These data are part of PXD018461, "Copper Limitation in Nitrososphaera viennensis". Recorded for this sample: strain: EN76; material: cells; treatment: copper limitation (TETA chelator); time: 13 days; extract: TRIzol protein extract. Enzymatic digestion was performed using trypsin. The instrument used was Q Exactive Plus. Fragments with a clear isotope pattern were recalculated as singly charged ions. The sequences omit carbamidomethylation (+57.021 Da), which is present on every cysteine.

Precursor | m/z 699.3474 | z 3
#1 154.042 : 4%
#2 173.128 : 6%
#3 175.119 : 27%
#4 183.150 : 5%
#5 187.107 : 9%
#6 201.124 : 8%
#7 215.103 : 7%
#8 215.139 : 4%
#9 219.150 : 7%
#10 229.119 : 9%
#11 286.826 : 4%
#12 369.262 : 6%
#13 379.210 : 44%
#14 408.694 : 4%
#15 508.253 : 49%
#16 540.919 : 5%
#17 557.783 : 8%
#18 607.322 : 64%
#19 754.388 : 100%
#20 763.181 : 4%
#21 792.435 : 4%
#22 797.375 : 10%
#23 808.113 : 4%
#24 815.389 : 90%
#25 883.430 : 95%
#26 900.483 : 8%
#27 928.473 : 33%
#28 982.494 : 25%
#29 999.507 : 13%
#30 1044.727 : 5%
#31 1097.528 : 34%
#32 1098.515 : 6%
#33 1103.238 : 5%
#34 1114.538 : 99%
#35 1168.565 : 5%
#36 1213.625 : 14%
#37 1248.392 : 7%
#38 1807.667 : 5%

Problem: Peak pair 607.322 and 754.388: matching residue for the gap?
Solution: Taking the difference yields 147.066, in agreement with phenylalanine (F), residue mass 147.068.

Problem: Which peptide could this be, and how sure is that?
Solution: EIREETGIADVEFVEGFR, 0.99

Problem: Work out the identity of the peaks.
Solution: 175.119 y1 | 187.107 internal DV-CO | 201.124 internal VE-CO | 215.103 internal DV | 215.139 a2 | 229.119 internal VE | 379.210 y3 | 508.253 y4 | 607.322 y5 | 754.388 y6 | 797.375 b7-H2O | 815.389 b7 | 883.430 y7 | 900.483 a8 | 928.473 b8 | 982.494 y8 | 999.507 b9 | 1097.528 y9 | 1114.538 b10 | 1168.565 y10

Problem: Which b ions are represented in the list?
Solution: b7, b8, b9 and b10.

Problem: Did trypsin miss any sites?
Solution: Cleavage was missed after R3, for a total of 1.

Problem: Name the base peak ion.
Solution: The ion y6 gives the peak at m/z 754.388; it corresponds to the last 6 residues (FVEGFR), charge 1+.

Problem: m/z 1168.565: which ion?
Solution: Assignment for m/z 1168.565: y10, i.e. the last 10 residues (ADVEFVEGFR), charge 1+.